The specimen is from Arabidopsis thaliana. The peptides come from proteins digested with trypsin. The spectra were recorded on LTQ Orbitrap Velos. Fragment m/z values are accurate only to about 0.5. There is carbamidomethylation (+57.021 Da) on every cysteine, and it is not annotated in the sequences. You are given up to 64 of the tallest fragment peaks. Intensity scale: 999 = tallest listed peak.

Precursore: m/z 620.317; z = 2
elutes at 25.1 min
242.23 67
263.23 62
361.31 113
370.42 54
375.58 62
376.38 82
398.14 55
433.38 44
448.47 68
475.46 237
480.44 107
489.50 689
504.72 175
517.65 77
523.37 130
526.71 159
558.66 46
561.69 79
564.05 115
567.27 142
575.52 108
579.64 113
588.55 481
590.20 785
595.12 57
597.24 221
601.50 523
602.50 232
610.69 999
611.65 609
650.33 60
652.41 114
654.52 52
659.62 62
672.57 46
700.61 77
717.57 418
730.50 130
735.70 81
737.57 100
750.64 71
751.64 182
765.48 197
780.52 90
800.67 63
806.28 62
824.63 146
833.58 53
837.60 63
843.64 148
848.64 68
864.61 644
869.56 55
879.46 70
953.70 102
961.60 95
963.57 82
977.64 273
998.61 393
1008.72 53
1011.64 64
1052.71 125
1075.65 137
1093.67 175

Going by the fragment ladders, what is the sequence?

For the precursor at m/z 620.317 in charge state 2+, the neutral mass is 1238.619 Da.

Start at 19.018 (water plus a proton) and follow the y series from the C-terminus:
y(n) 361.31: +342.29 = a gap that could be R + W
y(n) 475.46: +114.15 = N
y(n) 588.55: +113.09 = L/I
y(n) 717.57: +129.02 = E
y(n) 864.61: +147.04 = a mass that would fit F, or M(+15.99)
y(n) 977.64: +113.03 = L/I
From the final y ion to the full peptide (MH+): 261.99 = a gap that could be D + F, or D + M(+15.99), or M + M, or V + Y

b-ion ladder, read starting at the N-terminus, from a single proton (1.007):
b2 263.23: +262.22 = a gap that could be D + F, or D + M(+15.99), or M + M, or V + Y
b3 376.38: +113.15 = L/I
b4 523.37: +146.99 = a mass that would fit F, or M(+15.99)
b5 652.41: +129.04 = E
b6 765.48: +113.07 = L/I
b7 879.46: +113.98 = N
b9 1093.67: +214.21 = a gap that could be D + V, or L/I + T
From the end of the b ladder to the whole peptide (MH+, less water): 127.95 = K/Q

Sequence with mass gaps: <gap 262.22>L<gap 146.99>ELN<gap 214.21>(K/Q). Mass does not tell L from I, so L stands for either.

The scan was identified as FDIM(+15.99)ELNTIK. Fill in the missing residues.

- FD: calculated 262.095, observed 262.22
- M(+15.99): calculated 147.035, observed 146.99
- TI: calculated 214.132, observed 214.21
The whole peptide comes to 1238.622 Da, against 1238.619 measured.

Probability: 99%
Ion assignments:
242.23	y2-H2O
263.23	b2
361.31	y3
376.38	b3
475.46	y4
480.44	y8-H2O++
489.50	y8++
523.37	b4
588.55	y5
652.41	b5
700.61	y6-NH3
717.57	y6
765.48	b6
864.61	y7
879.46	b7
963.57	b8-NH3
977.64	y8
1075.65	b9-H2O or y9-NH3
1093.67	b9